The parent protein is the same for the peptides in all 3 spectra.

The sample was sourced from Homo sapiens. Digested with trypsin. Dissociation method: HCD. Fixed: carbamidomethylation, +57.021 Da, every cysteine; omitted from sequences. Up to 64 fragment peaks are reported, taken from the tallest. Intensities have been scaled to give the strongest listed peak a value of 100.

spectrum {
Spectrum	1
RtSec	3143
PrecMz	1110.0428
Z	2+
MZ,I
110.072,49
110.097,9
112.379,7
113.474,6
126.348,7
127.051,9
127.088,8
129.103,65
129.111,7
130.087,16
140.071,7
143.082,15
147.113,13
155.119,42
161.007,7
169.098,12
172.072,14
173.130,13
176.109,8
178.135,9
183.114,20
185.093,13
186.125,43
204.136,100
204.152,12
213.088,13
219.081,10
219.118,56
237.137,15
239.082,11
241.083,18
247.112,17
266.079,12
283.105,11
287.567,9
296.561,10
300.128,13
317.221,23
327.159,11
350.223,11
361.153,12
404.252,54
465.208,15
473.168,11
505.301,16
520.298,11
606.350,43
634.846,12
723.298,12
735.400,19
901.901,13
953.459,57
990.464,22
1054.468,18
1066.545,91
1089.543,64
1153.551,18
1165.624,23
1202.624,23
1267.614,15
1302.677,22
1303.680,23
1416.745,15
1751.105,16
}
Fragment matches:
| m/z | ion |
|---|---|
| 147.113 | y1 +K |
| 204.136 | y2 +G |
| 317.221 | y3 +I |
| 404.252 | y4 +S |
| 505.301 | y5 +T |
| 606.350 | y6 +T |
| 735.400 | y7 +E |
| 953.459 | y9 +SM |
| 1066.545 | y10 +I |
| 1165.624 | y11 +V |
| 1302.677 | y12 +H |
| 247.112 | b2 +M(+15.99)V |
| 361.153 | b3 +N |
| 1054.468 | b9 |
| 1153.551 | b10 +V |
| 129.103 | y1-H2O |
| 130.087 | y1-NH3 |
| 186.125 | y2-H2O |
| 183.114 | b2-CH4SO |
| 990.464 | b9-CH4SO |
| 1089.543 | b10-CH4SO |
| 1202.624 | b11-CH4SO |
| 219.118 | a2 |
| 172.072 | NG internal |
| 219.081 | SM internal |
| 237.137 | HV internal |
| 350.223 | LHV internal |
| 110.072 | immonium H |
| 1303.680 | y12 isotope |
Sequence: M(+15.99)VNGQEELHVISMETTSIGK
Certainty: secure, 99%

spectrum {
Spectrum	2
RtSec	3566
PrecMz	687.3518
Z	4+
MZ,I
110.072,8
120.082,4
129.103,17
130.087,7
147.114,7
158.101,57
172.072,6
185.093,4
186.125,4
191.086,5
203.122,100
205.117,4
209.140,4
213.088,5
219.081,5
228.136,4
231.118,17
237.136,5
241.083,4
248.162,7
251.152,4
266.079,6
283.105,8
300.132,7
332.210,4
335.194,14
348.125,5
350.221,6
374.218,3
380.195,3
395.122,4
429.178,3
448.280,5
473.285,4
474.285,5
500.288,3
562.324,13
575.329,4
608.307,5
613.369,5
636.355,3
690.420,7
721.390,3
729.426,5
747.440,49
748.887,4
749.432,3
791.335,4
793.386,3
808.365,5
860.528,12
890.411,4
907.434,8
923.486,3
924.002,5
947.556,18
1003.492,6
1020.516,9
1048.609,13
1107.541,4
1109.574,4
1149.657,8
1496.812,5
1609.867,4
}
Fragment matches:
| m/z | ion |
|---|---|
| 147.114 | y1 +K |
| 248.162 | y2 +T |
| 335.194 | y3 +S |
| 448.280 | y4 +I |
| 562.324 | y5 +N |
| 690.420 | y6 +K |
| 747.440 | y7 +G |
| 374.218 | y7++ |
| 860.528 | y8 +I |
| 947.556 | y9 +S |
| 474.285 | y9++ |
| 1048.609 | y10 +T |
| 1149.657 | y11 +T |
| 575.329 | y11++ |
| 748.887 | y14++ +SME |
| 1609.867 | y15 +I |
| 923.486 | y17++ +HV |
| 231.118 | b2 +MV |
| 129.103 | y1-H2O |
| 130.087 | y1-NH3 |
| 729.426 | y7-H2O |
| 203.122 | a2 |
| 172.072 | NG internal |
| 186.125 | GK internal |
| 191.086 | SM-CO internal |
| 209.140 | HV-CO internal |
| 219.081 | SM internal |
| 228.136 | NI internal |
| 237.136 | HV internal |
| 251.152 | LH internal |
| 300.132 | NGQ internal |
| 348.125 | SME internal |
| 350.221 | LHV internal |
| 380.195 | ELH internal |
| 429.178 | NGQE internal |
| 110.072 | immonium H |
Sequence: MVNGQEELHVISMETTSIGKNISTK
Certainty: secure, 99%

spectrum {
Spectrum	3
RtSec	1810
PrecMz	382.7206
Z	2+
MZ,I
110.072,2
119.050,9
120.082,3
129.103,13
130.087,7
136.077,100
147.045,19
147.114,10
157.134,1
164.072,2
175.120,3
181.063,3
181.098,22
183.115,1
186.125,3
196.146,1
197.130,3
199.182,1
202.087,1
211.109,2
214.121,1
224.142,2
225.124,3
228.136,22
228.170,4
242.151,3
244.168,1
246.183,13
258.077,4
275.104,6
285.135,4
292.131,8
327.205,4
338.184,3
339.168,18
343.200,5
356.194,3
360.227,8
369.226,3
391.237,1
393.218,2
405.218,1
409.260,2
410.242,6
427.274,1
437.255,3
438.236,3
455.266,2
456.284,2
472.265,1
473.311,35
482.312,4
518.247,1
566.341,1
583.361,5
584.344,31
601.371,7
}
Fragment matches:
| m/z | ion |
|---|---|
| 147.114 | y1 +K |
| 246.183 | y2 +V |
| 360.227 | y3 +N |
| 473.311 | y4 +L |
| 601.371 | y5 +Q |
| 292.131 | b2 +YQ |
| 405.218 | b3 +L |
| 129.103 | y1-H2O |
| 130.087 | y1-NH3 |
| 228.170 | y2-H2O |
| 343.200 | y3-NH3 |
| 456.284 | y4-NH3 |
| 584.344 | y5-NH3 |
| 275.104 | b2-NH3 |
| 186.125 | NV-CO internal |
| 214.121 | NV internal |
| 228.136 | LN internal |
| 242.151 | QL internal |
| 327.205 | LNV internal |
| 356.194 | QLN internal |
| 455.266 | QLNV internal |
| 136.077 | immonium Y |
Sequence: YQLNVK
Certainty: secure, 99%

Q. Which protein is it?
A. Protein-glutamine gamma-glutamyltransferase 4 (TGM4, P49221).

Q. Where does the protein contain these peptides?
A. YQLNVK (116-121), MVNGQEELHVISMETTSIGK (400-419), MVNGQEELHVISMETTSIGKNISTK (400-424).

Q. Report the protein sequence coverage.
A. Together they cover 31 out of 684 residues (5%).